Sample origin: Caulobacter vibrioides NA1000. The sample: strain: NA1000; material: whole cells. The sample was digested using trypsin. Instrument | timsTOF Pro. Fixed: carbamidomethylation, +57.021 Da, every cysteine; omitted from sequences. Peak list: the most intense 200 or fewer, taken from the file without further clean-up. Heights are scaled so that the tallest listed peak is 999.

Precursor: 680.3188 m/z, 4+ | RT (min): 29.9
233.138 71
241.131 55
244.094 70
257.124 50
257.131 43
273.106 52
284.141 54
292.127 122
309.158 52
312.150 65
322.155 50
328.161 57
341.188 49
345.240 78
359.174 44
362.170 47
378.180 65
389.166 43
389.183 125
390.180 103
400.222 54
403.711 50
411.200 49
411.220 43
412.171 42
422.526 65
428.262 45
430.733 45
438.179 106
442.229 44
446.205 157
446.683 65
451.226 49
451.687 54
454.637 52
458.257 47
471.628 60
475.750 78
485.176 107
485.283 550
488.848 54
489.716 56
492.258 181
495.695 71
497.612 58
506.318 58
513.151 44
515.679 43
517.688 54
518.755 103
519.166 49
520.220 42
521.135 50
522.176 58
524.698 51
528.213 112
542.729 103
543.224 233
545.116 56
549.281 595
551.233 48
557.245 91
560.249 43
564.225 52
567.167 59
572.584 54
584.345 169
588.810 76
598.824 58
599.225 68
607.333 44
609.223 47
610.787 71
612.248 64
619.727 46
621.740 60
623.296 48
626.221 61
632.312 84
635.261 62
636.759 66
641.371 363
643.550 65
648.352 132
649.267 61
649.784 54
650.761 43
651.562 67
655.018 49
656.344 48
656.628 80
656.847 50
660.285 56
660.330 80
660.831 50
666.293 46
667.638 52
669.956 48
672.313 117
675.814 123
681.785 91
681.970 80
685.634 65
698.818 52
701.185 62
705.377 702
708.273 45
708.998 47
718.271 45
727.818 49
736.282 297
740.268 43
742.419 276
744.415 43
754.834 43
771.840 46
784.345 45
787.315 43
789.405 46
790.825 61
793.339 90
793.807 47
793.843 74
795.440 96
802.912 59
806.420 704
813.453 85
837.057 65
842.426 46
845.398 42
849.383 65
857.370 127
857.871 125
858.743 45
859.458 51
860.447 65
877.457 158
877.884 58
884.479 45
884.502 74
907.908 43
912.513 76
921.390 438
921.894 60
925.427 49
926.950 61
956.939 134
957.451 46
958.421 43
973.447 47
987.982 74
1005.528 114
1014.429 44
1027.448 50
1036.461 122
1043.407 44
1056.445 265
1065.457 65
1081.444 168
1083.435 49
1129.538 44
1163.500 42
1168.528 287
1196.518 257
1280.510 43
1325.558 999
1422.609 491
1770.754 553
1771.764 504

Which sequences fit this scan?
MESHNHPSYIEPYQGAATGVGGIM[+15.9949]R (very high)

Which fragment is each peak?
257.124 -> int QGA, 292.127 -> int YQ, 322.155 -> y2, 328.161 -> int QGAA, 389.166 -> int HNH, 389.183 -> int PYQ, 403.711 -> y8²⁺, 428.262 -> y4-CH4SO, 446.205 -> int PYQG, 451.687 -> b8-H2O²⁺, 485.176 -> b4, 485.283 -> y5-CH4SO, 492.258 -> y4, 549.281 -> y5, 599.225 -> b5, 641.371 -> y7-CH4SO, 648.352 -> y6, 675.814 -> parent-H2O⁴⁺, 705.377 -> y7, 718.271 -> b6-H2O, 736.282 -> b6, 742.419 -> y8-CH4SO, 793.339 -> b13²⁺, 793.843 -> b13²⁺ M+1, 806.420 -> y8, 813.453 -> y9-CH4SO, 857.370 -> b14²⁺, 857.871 -> b14²⁺ M+1, 877.457 -> y9, 921.390 -> b16²⁺, 921.894 -> b16²⁺ M+1, 1027.448 -> b19-NH3²⁺, 1083.435 -> b9, 1196.518 -> b10, 1325.558 -> b11, 1422.609 -> b12, 1770.754 -> b15, 1771.764 -> b15 M+1

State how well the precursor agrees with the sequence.
theoretical_mz=680.3154; error=+5.0 ppm.